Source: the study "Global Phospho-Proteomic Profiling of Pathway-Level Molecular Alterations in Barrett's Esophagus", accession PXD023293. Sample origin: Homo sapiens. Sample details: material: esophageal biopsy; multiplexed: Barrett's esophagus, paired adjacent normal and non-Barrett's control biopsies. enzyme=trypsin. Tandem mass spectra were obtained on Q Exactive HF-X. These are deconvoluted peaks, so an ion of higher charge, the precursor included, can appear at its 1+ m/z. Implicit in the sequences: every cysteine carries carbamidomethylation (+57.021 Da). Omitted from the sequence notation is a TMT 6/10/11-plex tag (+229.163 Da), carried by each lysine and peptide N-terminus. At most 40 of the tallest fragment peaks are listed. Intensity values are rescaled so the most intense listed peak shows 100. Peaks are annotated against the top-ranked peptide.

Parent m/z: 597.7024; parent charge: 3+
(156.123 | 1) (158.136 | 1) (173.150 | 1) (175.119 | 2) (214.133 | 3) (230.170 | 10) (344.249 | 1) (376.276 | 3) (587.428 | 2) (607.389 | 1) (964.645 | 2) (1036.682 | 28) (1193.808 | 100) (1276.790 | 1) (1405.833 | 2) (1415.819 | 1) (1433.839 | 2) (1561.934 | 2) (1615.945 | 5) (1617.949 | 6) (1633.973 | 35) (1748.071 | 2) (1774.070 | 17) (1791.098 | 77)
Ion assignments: 376.276 is y1, 1276.790 is y7, 1405.833 is y8, 1415.819 is b8, 1791.098 is precursor, 230.170 is cleaved tag
Call: REALEKTEK (0.90)
Mods: only the fixed ones
Monoisotopic mass: 1790.0870 Da
Backbone bonds with an ion: 3 of 8
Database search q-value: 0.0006
Stretches of unproven order: A3-E8